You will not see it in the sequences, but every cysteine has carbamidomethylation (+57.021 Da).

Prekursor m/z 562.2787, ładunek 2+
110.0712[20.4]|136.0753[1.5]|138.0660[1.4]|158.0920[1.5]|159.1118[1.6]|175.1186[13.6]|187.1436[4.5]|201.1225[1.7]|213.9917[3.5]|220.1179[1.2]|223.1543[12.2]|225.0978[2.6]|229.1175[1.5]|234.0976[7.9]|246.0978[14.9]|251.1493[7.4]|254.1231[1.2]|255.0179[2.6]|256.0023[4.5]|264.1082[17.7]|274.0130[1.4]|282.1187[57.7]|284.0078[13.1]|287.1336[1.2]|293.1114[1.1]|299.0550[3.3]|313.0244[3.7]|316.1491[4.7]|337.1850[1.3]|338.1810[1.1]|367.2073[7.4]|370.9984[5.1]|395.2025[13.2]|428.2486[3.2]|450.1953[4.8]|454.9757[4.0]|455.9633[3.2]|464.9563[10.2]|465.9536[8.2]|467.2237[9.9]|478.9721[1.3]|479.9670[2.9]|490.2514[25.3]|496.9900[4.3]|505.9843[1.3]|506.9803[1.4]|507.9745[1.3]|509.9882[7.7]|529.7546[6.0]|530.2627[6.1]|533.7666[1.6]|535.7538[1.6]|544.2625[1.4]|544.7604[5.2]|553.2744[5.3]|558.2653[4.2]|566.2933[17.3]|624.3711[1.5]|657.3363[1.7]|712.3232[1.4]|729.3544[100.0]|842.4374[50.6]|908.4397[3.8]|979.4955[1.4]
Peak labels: [(175.1186, "y(1)"), (467.2237, "y(3)"), (566.2933, "y(4)"), (729.3544, "y(5)"), (842.4374, "y(6)"), (979.4955, "y(7)"), (490.2514, "y(7) 2+"), (533.7666, "y(8) 2+"), (282.1187, "b(3)"), (395.2025, "b(4)"), (558.2653, "b(5)"), (657.3363, "b(6)"), (158.0920, "y(1)-NH3"), (287.1336, "y(2)-NH3"), (450.1953, "y(3)-NH3"), (712.3232, "y(5)-NH3"), (264.1082, "b(3)-H2O"), (254.1231, "a(3)"), (367.2073, "a(4)"), (553.2744, "precursor-H2O 2+"), (223.1543, "int. HI-CO"), (225.0978, "int. SH"), (251.1493, "int. HI"), (293.1114, "int. YE"), (338.1810, "int. SHI"), (110.0712, "immonium H"), (136.0753, "immonium Y")]
Likeliest peptide: GSHIYVYER 0.99
Modified residues: none; Elemental formula: C51H74N14O15; Calculated mass: 1122.5458 Da; Error: -2.6 ppm; Intensity explained: 72%; From protein: GPI alpha-1,2-mannosyltransferase 3 (PIGB, Q92521); Protein positions: 534-542; Residues the ladder does not order: Y7-E8

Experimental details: Sample organism: Homo sapiens. Fragmentation mode: HCD.